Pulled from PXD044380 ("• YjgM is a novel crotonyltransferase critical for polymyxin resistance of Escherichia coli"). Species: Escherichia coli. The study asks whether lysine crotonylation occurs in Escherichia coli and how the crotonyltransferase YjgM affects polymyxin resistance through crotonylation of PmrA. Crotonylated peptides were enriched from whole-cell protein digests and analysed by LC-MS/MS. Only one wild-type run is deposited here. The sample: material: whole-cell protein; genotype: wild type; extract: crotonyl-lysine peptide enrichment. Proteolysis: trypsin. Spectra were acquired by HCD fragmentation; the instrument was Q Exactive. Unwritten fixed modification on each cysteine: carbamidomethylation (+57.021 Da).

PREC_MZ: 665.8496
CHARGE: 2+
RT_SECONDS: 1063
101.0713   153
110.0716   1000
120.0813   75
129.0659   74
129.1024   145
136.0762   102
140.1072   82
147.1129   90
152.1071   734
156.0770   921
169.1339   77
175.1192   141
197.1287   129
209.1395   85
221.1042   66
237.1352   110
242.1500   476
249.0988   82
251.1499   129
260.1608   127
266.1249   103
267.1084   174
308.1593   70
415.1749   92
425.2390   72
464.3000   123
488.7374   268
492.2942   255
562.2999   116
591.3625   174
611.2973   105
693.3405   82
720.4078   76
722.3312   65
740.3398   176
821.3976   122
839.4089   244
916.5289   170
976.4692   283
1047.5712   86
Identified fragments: y1 +H 156.0770 | y3 +MQ 415.1749 | y4 +K(cr) 611.2973 | y5 +E 740.3398 | y6 +V 839.4089 | y7 +H 976.4692 | y7++ 488.7374 | b2 +GA 129.0659 | b3 +L 242.1500 | b5 +LH 492.2942 | b6 +V 591.3625 | b7 +E 720.4078 | b8 +K(cr) 916.5289 | b9 +M 1047.5712 | y2-H2O 266.1249 | y2-NH3 267.1084 | y5-H2O 722.3312 | y6-H2O 821.3976 | a2 101.0713 | a5 464.3000 | internal-HV-CO 209.1395 | internal-HV 237.1352 | internal-LH 251.1499 | internal-VEK(cr) 425.2390 | internal-HVEK(cr) 562.2999 | Imm-H 110.0716
Peptide matches:
- GALLHVEK(cr)MQH | 0.90
Modifications: crotonylation on K8
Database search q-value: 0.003
Precursor neutral mass: 1329.685 Da
Peptide ends: one end was not made by the enzyme
Order not fixed by the main ion series: G1-A2